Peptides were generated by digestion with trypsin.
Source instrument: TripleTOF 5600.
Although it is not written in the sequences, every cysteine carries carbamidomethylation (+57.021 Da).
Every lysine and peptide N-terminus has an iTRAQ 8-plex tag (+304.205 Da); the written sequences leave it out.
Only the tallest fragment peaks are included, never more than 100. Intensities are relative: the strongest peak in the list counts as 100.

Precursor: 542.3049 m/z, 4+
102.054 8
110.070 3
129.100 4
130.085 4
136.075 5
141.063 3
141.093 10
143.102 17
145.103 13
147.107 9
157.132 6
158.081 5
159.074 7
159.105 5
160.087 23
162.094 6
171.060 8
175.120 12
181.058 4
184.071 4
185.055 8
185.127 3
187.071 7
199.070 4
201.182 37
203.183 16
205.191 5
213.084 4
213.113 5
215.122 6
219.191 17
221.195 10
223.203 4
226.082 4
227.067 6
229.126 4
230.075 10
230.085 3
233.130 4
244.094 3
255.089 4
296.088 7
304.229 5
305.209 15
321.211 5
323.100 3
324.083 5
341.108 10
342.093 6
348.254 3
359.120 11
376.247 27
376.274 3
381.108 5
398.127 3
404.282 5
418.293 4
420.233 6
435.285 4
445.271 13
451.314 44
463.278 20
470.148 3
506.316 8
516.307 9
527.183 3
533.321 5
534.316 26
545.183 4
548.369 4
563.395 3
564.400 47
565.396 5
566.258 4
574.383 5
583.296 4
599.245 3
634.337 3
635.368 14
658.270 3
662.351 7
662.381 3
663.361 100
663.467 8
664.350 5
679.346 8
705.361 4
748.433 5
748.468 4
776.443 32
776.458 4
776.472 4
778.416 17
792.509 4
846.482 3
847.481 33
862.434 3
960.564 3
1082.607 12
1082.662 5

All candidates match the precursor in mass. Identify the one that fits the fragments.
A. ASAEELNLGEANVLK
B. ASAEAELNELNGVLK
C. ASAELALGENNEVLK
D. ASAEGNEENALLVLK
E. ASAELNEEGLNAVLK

C (ASAELALGENNEVLK).

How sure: 90%
Interpreted peaks: 102.054 Imm-E, 157.132 internal-LA-CO, 159.074 internal-SA, 185.127 internal-LA, 187.071 internal-GE, 226.082 internal-EN-H2O, 244.094 internal-EN, 305.209 whole tag, 348.254 a1, 376.247 b1, 435.285 a2, 445.271 b2-H2O, 451.314 y1, 463.278 b2, 506.316 a3, 516.307 b3-H2O, 534.316 b3, 564.400 y2, 635.368 a4, 663.361 b4, 663.467 y3, 776.443 b5, 792.509 y4, 847.481 b6, 960.564 b7